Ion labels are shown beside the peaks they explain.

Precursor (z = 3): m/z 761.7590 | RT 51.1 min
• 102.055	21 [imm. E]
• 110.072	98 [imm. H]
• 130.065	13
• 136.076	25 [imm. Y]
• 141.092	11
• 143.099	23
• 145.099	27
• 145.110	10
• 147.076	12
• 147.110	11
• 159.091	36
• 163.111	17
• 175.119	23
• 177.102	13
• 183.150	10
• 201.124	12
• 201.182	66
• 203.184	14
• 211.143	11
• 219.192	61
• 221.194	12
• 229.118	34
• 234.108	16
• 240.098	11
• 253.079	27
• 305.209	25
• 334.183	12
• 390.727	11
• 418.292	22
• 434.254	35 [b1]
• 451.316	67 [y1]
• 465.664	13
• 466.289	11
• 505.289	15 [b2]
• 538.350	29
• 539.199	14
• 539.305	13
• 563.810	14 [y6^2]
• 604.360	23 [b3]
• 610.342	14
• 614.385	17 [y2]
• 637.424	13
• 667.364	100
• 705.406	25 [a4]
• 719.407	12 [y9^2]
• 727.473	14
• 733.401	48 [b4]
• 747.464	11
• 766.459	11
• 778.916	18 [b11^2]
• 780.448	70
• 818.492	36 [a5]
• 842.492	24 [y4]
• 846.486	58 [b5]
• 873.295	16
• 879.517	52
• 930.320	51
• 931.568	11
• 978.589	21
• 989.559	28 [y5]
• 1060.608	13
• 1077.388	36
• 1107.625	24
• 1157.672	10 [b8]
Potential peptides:
#1 [iTRAQ8plex]-EAVELPLTHFDLYK[iTRAQ8plex] - strong, 90%
Modifications: an iTRAQ 8-plex tag on the N-terminus and an iTRAQ 8-plex tag on K14
Calculated mass: 2282.2772 Da
Precursor mass error: -9.6 ppm
Bonds covered: 11 of 13
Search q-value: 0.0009
Protein match: 26S protease regulatory subunit 6b (C7M84_010941, A0A423T2X3)
Protein positions: 177-190
Organism: Penaeus vannamei
Neutral mass: 2282.255 Da

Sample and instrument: Sample: Penaeus vannamei. Recorded for this sample: material: hepatopancreas; treatment: white spot syndrome virus infection; time: 12 h post infection. The digestion used trypsin. Data acquired on Q Exactive HF.